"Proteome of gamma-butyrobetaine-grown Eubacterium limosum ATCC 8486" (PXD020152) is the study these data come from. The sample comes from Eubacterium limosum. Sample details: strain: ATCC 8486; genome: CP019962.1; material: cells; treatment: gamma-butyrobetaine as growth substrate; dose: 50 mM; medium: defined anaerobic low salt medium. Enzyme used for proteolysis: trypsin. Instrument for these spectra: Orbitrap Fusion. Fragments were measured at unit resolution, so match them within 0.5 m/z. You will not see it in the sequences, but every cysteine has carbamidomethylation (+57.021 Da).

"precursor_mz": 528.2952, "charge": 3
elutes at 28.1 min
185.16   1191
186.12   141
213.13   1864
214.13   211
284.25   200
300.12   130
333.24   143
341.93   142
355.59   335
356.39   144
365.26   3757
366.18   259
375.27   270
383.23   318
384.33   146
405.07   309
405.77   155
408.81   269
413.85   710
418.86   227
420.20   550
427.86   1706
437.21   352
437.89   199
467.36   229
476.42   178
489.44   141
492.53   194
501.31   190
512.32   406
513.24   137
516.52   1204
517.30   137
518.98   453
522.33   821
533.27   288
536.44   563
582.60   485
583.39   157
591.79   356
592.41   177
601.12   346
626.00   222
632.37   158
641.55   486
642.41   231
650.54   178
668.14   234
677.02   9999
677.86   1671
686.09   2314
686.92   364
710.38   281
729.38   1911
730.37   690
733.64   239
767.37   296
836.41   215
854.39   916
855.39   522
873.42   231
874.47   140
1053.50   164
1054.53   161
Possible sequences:
* VIAVEPTGSPVLSEGK - high
Mods: none | Molecular formula: C70H119N17O24 | Calculated monoisotopic mass: 1581.8614 Da | Share of listed intensity explained: 73% | Measured neutral mass: 1581.864 Da | Order taken from the database: V1-I2, A3-V4, P6-T7, P10-V11, E14-K16
Labelled peaks:
185.16   1191 "a2+"
186.12   141 "?"
213.13   1864 "b2+"
214.13   211 "?"
284.25   200 "?"
300.12   130 "?"
333.24   143 "?"
341.93   142 "?"
355.59   335 "?"
356.39   144 "?"
365.26   3757 "b4-H2O+ or y7++"
366.18   259 "?"
375.27   270 "b8-H2O++"
383.23   318 "b4+"
384.33   146 "?"
405.07   309 "?"
405.77   155 "?"
408.81   269 "y8++"
413.85   710 "?"
418.86   227 "b9-H2O++"
420.20   550 "y4+"
427.86   1706 "b9++"
437.21   352 "y9++"
437.89   199 "?"
467.36   229 "b10-H2O++"
476.42   178 "?"
489.44   141 "?"
492.53   194 "?"
501.31   190 "?"
512.32   406 "b5+"
513.24   137 "b5+ M+1"
516.52   1204 "?"
517.30   137 "?"
518.98   453 "?"
522.33   821 "precursor-H2O+++"
533.27   288 "y5+"
536.44   563 "y11++"
582.60   485 "?"
583.39   157 "?"
591.79   356 "y12-H2O++"
592.41   177 "?"
601.12   346 "?"
626.00   222 "b13++"
632.37   158 "?"
641.55   486 "?"
642.41   231 "?"
650.54   178 "?"
668.14   234 "?"
677.02   9999 "y14-H2O++"
677.86   1671 "?"
686.09   2314 "y14++"
686.92   364 "?"
710.38   281 "b7+"
729.38   1911 "y7+"
730.37   690 "y7+ M+1"
733.64   239 "?"
767.37   296 "b8+"
836.41   215 "b9-H2O+"
854.39   916 "b9+"
855.39   522 "?"
873.42   231 "y9+"
874.47   140 "y9+ M+1"
1053.50   164 "?"
1054.53   161 "?"